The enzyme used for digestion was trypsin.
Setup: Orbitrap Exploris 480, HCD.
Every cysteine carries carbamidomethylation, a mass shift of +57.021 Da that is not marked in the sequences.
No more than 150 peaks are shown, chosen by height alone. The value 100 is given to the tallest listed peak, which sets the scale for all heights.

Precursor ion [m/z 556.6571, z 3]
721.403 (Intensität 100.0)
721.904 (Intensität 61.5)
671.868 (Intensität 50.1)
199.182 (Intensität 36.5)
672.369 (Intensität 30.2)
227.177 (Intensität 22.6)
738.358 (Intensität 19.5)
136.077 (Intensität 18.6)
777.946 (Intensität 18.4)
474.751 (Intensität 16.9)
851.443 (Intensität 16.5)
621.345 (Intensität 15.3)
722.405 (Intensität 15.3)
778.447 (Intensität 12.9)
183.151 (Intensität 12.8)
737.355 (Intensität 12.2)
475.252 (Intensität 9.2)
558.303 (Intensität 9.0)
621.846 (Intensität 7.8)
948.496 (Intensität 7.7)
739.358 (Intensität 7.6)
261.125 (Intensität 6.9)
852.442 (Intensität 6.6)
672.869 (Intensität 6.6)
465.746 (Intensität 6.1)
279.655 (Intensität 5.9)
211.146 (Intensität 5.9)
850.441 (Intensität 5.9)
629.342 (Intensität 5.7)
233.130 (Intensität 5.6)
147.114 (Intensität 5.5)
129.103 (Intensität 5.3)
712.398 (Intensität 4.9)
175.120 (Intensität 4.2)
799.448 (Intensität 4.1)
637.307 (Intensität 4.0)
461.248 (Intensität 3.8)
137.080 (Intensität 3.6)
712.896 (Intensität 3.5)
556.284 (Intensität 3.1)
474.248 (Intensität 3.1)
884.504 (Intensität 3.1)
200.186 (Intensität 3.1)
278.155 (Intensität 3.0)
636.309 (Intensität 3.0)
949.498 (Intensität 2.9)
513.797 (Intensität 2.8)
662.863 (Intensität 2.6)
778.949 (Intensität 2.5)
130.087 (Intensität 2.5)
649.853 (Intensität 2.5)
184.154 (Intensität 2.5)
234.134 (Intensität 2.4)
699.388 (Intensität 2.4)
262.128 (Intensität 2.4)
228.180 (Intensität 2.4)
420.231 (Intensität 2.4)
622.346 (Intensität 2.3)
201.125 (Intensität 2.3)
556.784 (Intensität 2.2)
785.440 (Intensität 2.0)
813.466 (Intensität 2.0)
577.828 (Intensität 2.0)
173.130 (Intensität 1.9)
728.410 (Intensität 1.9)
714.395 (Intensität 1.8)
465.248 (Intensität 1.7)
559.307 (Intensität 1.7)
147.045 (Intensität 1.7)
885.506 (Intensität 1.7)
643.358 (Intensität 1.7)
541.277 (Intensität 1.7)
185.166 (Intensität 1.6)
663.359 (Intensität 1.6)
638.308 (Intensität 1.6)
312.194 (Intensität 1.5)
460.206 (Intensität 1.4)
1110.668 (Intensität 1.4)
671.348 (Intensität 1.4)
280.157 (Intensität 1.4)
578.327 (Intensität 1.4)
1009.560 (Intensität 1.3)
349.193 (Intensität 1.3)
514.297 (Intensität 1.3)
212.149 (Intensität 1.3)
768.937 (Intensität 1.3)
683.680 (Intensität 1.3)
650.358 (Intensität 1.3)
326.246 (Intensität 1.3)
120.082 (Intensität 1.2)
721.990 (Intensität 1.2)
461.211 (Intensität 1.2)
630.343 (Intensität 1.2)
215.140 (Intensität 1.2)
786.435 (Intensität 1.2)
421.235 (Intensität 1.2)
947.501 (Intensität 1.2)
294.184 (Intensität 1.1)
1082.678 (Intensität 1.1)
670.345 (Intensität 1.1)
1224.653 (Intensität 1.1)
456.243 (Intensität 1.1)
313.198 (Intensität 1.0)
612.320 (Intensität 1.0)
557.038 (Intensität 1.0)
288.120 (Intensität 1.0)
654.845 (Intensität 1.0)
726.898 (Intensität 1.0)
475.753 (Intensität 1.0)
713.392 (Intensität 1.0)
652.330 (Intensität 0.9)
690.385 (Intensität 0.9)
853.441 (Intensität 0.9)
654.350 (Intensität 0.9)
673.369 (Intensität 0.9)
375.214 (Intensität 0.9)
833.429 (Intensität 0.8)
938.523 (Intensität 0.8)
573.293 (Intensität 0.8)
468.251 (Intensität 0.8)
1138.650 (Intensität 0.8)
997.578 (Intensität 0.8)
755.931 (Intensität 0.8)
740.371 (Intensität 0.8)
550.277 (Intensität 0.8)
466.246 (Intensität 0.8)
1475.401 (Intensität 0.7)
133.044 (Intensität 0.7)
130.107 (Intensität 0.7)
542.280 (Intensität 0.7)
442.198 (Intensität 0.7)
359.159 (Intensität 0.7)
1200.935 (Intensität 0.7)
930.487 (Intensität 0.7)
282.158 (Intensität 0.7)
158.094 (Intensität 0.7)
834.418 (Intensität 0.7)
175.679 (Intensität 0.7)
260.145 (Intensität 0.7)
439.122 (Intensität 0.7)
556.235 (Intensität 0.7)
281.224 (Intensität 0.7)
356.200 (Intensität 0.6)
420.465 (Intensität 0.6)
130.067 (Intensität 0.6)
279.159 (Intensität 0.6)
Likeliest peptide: LLVTSQARAVAPGGATR [firm]
Modified residues: none; Mass error: +1.0 ppm; Intensity explained: 62%; Backbone bonds with an ion: 12 of 16; Order not shown by the fragments: A7-R8, G13-T16
Explained peaks: y1-NH3 158.094 | int VT-CO 173.130 | y1 175.120 | a2 199.182 | a2 isotope 200.186 | int VT 201.125 | b2 227.177 | b2 isotope 228.180 | y6^2+ 279.655 | y6^2+ isotope 280.157 | b3 326.246 | y8-NH3^2+ 356.200 | y5 461.248 | y11^2+ 513.797 | y11^2+ isotope 514.297 | y6-NH3 541.277 | y6-NH3 isotope 542.280 | y6 558.303 | y6 isotope 559.307 | y12^2+ 577.828 | y12^2+ isotope 578.327 | y7-NH3 612.320 | y13^2+ 621.345 | y13^2+ isotope 621.846 | y13^2+ 2nd isotope 622.346 | y7 629.342 | y7 isotope 630.343 | y14-H2O^2+ 662.863 | y14-H2O^2+ isotope 663.359 | y14^2+ 671.868 | y14^2+ isotope 672.369 | y14^2+ 2nd isotope 672.869 | y14^2+ 3rd isotope 673.369 | y15-H2O^2+ 712.398 | y15-H2O^2+ isotope 712.896 | y15-H2O^2+ 2nd isotope 713.392 | y15^2+ 721.403 | y15^2+ isotope 721.904 | y15^2+ 2nd isotope 722.405 | y8 728.410 | y16-H2O^2+ 768.937 | y16^2+ 777.946 | y16^2+ isotope 778.447 | y16^2+ 2nd isotope 778.949 | y9 799.448 | y10-NH3 938.523 | y11-NH3 1009.560 | a11 1082.678 | b11 1110.668 | y13-NH3 1224.653